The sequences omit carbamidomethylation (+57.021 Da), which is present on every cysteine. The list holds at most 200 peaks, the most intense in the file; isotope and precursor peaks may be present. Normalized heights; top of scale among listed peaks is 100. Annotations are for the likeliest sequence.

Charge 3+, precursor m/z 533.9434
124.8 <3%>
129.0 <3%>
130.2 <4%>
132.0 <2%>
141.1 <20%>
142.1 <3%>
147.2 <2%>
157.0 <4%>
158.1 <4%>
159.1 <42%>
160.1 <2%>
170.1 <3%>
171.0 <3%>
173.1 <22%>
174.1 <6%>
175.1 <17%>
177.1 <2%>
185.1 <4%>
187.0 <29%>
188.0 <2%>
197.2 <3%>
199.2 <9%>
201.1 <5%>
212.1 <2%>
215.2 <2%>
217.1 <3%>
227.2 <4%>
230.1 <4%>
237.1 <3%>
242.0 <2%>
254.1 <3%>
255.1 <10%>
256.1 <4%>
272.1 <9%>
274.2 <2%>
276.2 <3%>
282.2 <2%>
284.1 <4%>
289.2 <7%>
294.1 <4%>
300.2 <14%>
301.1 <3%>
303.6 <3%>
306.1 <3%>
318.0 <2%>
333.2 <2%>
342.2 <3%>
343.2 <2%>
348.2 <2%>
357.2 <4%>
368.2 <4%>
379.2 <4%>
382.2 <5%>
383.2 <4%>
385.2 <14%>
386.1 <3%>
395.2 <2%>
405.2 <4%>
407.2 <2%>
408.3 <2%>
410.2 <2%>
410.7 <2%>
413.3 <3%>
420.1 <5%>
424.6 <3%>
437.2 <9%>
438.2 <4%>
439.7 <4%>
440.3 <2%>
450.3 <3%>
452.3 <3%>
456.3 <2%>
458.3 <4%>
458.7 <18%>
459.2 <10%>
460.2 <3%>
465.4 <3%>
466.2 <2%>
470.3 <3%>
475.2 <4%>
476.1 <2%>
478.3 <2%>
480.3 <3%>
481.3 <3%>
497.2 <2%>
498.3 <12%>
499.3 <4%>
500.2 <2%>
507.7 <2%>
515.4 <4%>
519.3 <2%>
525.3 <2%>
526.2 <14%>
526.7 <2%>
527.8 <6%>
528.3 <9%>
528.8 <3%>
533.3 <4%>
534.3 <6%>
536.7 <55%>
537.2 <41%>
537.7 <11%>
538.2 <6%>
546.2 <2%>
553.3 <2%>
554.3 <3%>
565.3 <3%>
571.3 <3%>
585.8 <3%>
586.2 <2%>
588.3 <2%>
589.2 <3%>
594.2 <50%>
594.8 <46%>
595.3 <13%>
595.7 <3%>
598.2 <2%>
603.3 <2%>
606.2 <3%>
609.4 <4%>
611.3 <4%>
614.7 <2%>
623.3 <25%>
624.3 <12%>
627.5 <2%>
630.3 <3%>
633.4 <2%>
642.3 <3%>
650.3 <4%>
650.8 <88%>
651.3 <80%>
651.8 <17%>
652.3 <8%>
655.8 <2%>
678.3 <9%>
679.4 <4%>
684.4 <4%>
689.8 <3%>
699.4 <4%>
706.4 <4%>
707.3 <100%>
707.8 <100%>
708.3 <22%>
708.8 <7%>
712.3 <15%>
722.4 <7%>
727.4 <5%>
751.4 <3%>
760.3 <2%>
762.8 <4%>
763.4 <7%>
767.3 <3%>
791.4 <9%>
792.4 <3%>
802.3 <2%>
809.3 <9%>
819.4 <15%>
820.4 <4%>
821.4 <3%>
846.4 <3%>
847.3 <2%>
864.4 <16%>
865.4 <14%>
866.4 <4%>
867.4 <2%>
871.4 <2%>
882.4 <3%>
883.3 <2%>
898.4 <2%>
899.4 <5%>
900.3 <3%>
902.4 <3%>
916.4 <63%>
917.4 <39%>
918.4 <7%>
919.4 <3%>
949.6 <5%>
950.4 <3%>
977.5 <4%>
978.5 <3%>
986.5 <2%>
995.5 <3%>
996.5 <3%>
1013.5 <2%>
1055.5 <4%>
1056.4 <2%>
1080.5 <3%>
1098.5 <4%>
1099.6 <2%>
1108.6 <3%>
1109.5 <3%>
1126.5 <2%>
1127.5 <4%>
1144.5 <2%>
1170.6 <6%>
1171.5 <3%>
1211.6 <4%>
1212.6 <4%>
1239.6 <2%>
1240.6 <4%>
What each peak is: 175.1 y1, 306.1 y2, 437.2 y3, 623.3 y4, 722.4 y5, 819.4 y6, 916.4 y7, 458.7 y7^2, 536.7 y8^2, 594.2 y9^2, 650.8 y10^2, 707.8 y11^2, 187.0 b2, 300.2 b3, 413.3 b4, 528.3 b5, 684.4 b6, 977.5 b9, 272.1 a3, 159.1 imm(W), 624.3 y4 13C, 820.4 y6 13C, 917.4 y7 13C
Match: GELLDRPPVWMMR (confidence 99%)
PTMs: none; Formula: C71H114N20O18S2; Mass error: +1.4 ppm; Backbone bonds with an ion: 11 of 12; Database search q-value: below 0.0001; Source protein: Uroporphyrinogen decarboxylase (hemE, Q114U6); Protein positions: 16-28; Taxon: Trichodesmium erythraeum; Residues the ladder does not order: G1-E2

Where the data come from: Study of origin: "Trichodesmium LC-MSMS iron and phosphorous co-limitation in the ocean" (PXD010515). Organism(s): Trichodesmium erythraeum IMS101. Sample details: strain: IMS101. The protein sample was treated with trypsin for digestion. Instrument | Orbitrap Fusion. Low-resolution MS/MS; allow 0.5 m/z on fragment masses.